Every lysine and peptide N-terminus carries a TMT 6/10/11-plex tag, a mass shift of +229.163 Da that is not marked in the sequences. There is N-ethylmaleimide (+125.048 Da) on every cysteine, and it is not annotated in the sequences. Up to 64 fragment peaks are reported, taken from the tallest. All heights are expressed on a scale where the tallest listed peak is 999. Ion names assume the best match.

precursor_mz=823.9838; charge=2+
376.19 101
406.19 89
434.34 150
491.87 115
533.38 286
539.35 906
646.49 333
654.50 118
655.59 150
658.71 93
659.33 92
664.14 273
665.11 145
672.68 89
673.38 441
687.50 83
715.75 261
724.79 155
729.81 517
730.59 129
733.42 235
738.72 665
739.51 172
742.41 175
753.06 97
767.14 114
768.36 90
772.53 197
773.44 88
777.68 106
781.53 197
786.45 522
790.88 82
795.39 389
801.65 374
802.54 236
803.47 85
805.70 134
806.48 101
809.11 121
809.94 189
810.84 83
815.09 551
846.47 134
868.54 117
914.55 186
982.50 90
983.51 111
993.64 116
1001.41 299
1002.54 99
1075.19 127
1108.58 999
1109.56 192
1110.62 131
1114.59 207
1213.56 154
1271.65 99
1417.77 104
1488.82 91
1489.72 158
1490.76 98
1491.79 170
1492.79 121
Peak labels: 376.19 [y1 +K] | 539.35 [y2 +Y] | 654.50 [y3 +D] | 914.55 [y5 +LF] | 1001.41 [y6 +S] | 1114.59 [y7 +L] | 1213.56 [y8 +V] | 434.34 [b2 +GF] | 533.38 [b3 +V] | 646.49 [b4 +L] | 733.42 [b5 +S] | 846.47 [b6 +L] | 993.64 [b7 +F] | 1108.58 [b8 +D] | 1271.65 [b9 +Y] | 983.51 [y6-H2O] | 406.19 [a2] | 815.09 [precursor-H2O++] | 1002.54 [y6 13C] | 1109.56 [b8 13C]
What it could be:
  GFVLSLFDYK [99%]
Molecular formula: C75[13C]8H125N13[15N]2O19
Monoisotopic mass: 1645.9485 Da
Precursor mass error: +2.7 ppm
Cleavages seen: 8 of 9
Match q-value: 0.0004
Source protein: P2X purinoceptor 5 (P2rx5, Q91VE2)
Species: Mus musculus
Observed mass: 1645.953 Da
Order taken from the database: G1-F2

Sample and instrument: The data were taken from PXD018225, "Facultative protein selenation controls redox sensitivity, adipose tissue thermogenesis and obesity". Species: Mus musculus. Digestion was done with trypsin. Fragmentation was carried out by CID, with LTQ Orbitrap Velos as the instrument. MS2 resolution: low (0.5 m/z tolerance).